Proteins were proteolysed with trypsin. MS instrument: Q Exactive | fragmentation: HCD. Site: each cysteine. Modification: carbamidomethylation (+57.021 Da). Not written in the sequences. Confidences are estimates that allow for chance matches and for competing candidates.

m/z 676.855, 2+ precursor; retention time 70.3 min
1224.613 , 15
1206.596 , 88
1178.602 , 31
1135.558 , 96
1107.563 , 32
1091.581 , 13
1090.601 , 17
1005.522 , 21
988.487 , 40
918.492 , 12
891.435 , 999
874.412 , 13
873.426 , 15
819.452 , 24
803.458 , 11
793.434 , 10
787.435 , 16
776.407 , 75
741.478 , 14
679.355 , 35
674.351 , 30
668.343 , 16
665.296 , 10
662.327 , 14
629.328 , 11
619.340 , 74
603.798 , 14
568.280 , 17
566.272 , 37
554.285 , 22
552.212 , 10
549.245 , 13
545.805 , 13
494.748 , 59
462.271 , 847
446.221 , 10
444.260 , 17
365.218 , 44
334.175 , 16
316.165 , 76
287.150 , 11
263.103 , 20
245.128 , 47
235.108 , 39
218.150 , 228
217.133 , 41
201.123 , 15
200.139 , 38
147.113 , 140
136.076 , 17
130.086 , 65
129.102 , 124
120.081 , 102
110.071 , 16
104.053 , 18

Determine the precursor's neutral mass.
Multiplying (m/z − 1.00728) by 2 gives a neutral mass of 1351.695 Da.

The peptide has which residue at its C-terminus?
Lysine, written K.

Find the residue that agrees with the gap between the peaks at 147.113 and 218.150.
The gap is 71.037, which matches alanine (A), residue mass 71.037.

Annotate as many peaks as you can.
Imm-F 120.081
y1-H2O 129.102
y1-NH3 130.086
y1 147.113
y2-H2O 200.139
y2-NH3 201.123
internal-PF-CO 217.133
y2 218.150
a2 235.108
internal-PF 245.128
b2 263.103
internal-PFA 316.165
y3 365.218
y4-H2O 444.260
b7^2+ 446.221
y4 462.271
b8^2+ 494.748
y9^2+ 545.805
b4-NH3 549.245
b4 566.272
b9^2+ 568.280
b10^2+ 603.798
y10^2+ 619.340
b5-NH3 662.327
prec-NH3^2+ 668.343
y6 674.351
b5 679.355
b6 776.407
y7 787.435
b7-H2O 873.426
b7-NH3 874.412
b7 891.435
b8 988.487
y9 1090.601
a9 1107.563
b9 1135.558
a10 1178.602
b10 1206.596

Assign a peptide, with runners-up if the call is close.
  DFFRLPDPFAK: 99%
Apparently also in the isolation window: ICDYLFNVSDSSALNLAK/3 at m/z 677.33, with b4 552.212, b5 665.296, y8 803.458, y9 918.492, y10 1005.522